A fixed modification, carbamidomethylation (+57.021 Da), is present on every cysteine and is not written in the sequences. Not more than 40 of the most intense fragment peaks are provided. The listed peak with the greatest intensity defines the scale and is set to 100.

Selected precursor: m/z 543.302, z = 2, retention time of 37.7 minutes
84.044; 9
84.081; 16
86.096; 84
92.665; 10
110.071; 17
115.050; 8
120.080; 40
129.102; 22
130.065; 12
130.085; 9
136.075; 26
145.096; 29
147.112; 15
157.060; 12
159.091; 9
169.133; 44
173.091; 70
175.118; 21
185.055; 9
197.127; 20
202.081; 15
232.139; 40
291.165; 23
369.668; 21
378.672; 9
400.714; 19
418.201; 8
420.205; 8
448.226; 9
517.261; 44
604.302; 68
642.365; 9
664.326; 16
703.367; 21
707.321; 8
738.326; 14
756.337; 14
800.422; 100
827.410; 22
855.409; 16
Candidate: TALPVSVADGR
Match probability: 99%
Elemental formula: C46H80N14O16
Theoretical neutral mass: 1084.5877 Da
Share of listed intensity explained: 54%
Backbone bonds with an ion: 7 of 10
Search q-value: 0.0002
Source protein: IgGFc-binding protein (FCGBP, Q9Y6R7)
Species: Homo sapiens
Peptide ends: one end was not made by the enzyme
Ions assigned:
m/z 86.096: imm(L/I)
m/z 145.096: a2
m/z 169.133: internal PV-CO
m/z 173.091: b2
m/z 175.118: y1
m/z 197.127: internal PV
m/z 232.139: y2
m/z 400.714: y8++
m/z 418.201: y4
m/z 604.302: y6
m/z 703.367: y7
m/z 800.422: y8

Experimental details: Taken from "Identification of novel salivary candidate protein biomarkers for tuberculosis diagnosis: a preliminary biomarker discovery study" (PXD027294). The sample material stems from Homo sapiens. The sample: material: saliva. Enzyme: trypsin. Spectra from Q Exactive, fragmentation method HCD.